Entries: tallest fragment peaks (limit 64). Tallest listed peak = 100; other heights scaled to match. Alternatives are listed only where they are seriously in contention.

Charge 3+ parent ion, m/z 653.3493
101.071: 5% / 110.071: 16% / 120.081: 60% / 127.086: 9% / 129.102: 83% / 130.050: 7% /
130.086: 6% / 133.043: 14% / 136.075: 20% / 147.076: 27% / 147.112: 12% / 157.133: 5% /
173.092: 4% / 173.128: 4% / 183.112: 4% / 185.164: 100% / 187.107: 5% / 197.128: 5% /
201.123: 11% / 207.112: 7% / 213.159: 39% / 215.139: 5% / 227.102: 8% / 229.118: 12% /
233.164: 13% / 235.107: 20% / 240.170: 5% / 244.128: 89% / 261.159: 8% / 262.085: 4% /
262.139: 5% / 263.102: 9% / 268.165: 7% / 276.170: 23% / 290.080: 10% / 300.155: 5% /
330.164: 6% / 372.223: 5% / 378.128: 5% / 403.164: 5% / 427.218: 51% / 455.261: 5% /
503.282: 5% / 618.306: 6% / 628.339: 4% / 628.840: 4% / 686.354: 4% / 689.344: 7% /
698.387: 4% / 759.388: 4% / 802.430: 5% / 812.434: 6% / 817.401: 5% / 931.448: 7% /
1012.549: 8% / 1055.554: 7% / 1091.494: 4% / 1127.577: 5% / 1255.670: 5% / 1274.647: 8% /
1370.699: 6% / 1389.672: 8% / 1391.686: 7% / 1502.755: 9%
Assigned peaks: y1 +Q 147.076; y2 +P 244.128; y3 +K 372.223; y6 +PTQ 698.387; y9 +NSR 1055.554; y11 +SI 1255.670; y11 2+ 628.339; y12 +D 1370.699; y13 2+ +F 759.388; b2 +IV 213.159; y1-NH3 130.050; y2-NH3 227.102; a2 185.164; internal SI-CO 173.128; internal SI-H2O 183.112; internal SI 201.123; internal ID 229.118; internal DF-CO 235.107; internal DF 263.102; internal DFD 378.128; internal PTQK 455.261; imm Q 101.071; imm F 120.081; y11 2+ isotope 628.840
Interpretation: IVIDFDSINSRPTQKPQ, probability 99%
Molecular formula: C86H140N24O28 | Precursor mass error: -0.4 ppm | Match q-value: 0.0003 | Protein: Deoxycytidylate deaminase (DCTD, A0A9L0R4B8) | Protein positions: 241-257 | Protein's organism: Equus caballus | Neutral mass: 1957.026 Da

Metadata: The sample was obtained from Equus caballus. Protease for the digest: trypsin. Recorded on Q Exactive.